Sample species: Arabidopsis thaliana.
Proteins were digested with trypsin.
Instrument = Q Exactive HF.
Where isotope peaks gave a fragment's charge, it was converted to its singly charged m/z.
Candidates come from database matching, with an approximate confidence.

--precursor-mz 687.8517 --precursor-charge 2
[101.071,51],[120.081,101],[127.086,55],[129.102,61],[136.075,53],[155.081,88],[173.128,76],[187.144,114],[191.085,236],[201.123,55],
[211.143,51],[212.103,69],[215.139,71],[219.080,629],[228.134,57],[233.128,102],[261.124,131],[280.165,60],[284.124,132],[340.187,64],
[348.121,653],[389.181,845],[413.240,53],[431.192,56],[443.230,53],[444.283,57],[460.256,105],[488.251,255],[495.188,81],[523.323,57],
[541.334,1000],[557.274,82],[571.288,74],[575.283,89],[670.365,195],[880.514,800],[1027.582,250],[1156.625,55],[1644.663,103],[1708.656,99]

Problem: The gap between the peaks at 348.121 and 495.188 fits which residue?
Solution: The difference is 147.067, which corresponds to phenylalanine (F), residue mass 147.068.

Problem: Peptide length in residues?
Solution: Number of residues: 12.

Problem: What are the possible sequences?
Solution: M(ox)AEFPLEPPLSK - very high, 99%

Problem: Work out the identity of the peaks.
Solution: 444.283 (y4+), 541.334 (y5+), 880.514 (y8+), 1027.582 (y9+), 1156.625 (y10+), 219.080 (b2+), 348.121 (b3+), 495.188 (b4+), 129.102 (y1-H2O+), 523.323 (y5-H2O+), 155.081 (b2-CH4SO+), 284.124 (b3-CH4SO+), 431.192 (b4-CH4SO+), 191.085 (a2+), 173.128 (int LS-CO), 201.123 (int LS), 211.143 (int PL), 340.187 (int PLE), 120.081 (imm. F)

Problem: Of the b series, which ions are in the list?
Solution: b2, b3 and b4.